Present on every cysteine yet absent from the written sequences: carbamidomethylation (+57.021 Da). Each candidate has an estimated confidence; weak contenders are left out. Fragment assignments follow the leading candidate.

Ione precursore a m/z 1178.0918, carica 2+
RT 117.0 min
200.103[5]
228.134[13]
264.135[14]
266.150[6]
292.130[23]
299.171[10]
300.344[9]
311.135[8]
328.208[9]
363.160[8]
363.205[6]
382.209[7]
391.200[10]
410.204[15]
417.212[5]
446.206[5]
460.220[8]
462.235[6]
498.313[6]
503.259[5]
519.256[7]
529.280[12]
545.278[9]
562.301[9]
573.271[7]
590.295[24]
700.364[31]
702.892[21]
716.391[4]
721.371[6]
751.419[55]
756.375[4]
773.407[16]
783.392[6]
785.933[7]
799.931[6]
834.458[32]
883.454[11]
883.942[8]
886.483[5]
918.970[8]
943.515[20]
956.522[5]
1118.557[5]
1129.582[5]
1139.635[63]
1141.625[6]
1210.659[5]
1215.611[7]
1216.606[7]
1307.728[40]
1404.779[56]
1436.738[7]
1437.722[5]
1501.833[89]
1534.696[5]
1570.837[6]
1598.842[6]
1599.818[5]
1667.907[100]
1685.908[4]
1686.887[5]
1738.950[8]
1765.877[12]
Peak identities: 200.103 QA internal, 228.134 b3, 264.135 YQ-CO internal, 266.150 PPA internal, 292.130 YQ internal, 328.208 y2, 363.205 a4, 391.200 b4, 460.220 YQAP internal, 462.235 AVYQ internal, 498.313 y4, 519.256 b5, 562.301 a6, 573.271 b6-NH3, 590.295 b6, 702.892 y14 2+, 716.391 y6, 751.419 y15 2+, 756.375 b8-H3PO4, 773.407 y7, 785.933 y16-H3PO4 2+, 834.458 y17-H3PO4 2+, 883.454 y17 2+, 918.970 y18 2+, 943.515 y9, 1118.557 b12-H3PO4, 1139.635 y11, 1215.611 b13-H3PO4, 1216.606 b13-H3PO4 iso1, 1307.728 y13, 1404.779 y14, 1501.833 y15, 1667.907 y17-H3PO4, 1738.950 y18-H3PO4, 1765.877 y17
Best candidate: GAVYQAPS[+79.9663]PPPAPVGLGSMAVFR[+6.0201] 99%
Mods: phosphorylation on S8 and a heavy SILAC label on R23; Mass error: +4.3 ppm; Matched intensity: 76%; Bond coverage: 13 of 22; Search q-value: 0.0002; Protein: Isoform 2 of Bifunctional coenzyme A synthase (COASY, Q13057-2); Residues whose order the peaks leave open: G1-V3, P7-S8, P11-A12, P13-V14, G15-L16, S18-M19, A20-V21, F22-R23

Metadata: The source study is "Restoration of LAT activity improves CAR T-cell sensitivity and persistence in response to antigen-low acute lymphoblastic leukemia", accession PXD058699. Sample origin: Homo sapiens. Sample details: strain: Jurkat (CD22BBz CAR clone) co-incubated with NALM6; material: cells; time: 15 min co-incubation; extract: phosphopeptides (TiO2 and Fe-NTA enrichment); fraction: high pH fraction 11. Peptides were produced with trypsin as the protease. Note that the data were acquired on Q Exactive HF-X with HCD fragmentation.